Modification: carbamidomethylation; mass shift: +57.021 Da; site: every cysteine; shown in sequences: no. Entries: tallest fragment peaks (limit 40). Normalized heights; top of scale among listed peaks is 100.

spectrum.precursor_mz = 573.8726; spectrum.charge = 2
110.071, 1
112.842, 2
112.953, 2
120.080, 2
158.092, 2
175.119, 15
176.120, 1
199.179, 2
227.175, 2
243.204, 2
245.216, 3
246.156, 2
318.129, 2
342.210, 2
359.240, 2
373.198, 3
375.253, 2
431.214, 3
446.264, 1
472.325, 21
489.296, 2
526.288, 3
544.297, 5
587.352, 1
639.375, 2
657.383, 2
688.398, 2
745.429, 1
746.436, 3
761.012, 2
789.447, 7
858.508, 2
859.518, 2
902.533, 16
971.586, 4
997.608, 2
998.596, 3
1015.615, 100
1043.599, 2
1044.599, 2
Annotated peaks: y1-NH3 at 158.092 | y1 at 175.119 | y1 isotope at 176.120 | int LI-CO at 199.179 | int LI at 227.175 | b2 at 245.216 | y2 at 246.156 | int TTD at 318.129 | y3-NH3 at 342.210 | y3 at 359.240 | int ITTD at 431.214 | y4 at 472.325 | y5 at 587.352 | y6 at 688.398 | y7 at 789.447 | y8 at 902.533 | y9-H2O at 997.608 | y9-NH3 at 998.596 | y9 at 1015.615
Plausible peptides:
1. [+32.0564]-VLITTDLLAR (good, 90%)
Calculated monoisotopic mass: 1145.7322 Da
Precursor error: -1.3 ppm
Bonds covered: 9 of 9
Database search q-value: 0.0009
Precursor neutral mass: 1145.731 Da

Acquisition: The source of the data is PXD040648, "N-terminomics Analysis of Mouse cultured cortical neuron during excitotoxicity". The biological source of the sample is Mus musculus. Recorded for this sample: strain: C57BL/6; material: primary cortical neurons (embryonic, 7 days in vitro); medium: neurobasal medium with B27; extract: N-terminal peptide enrichment (TAILS); fraction: fraction 2. Proteolysis: trypsin. MS2 spectra: HCD, acquired on LTQ Orbitrap.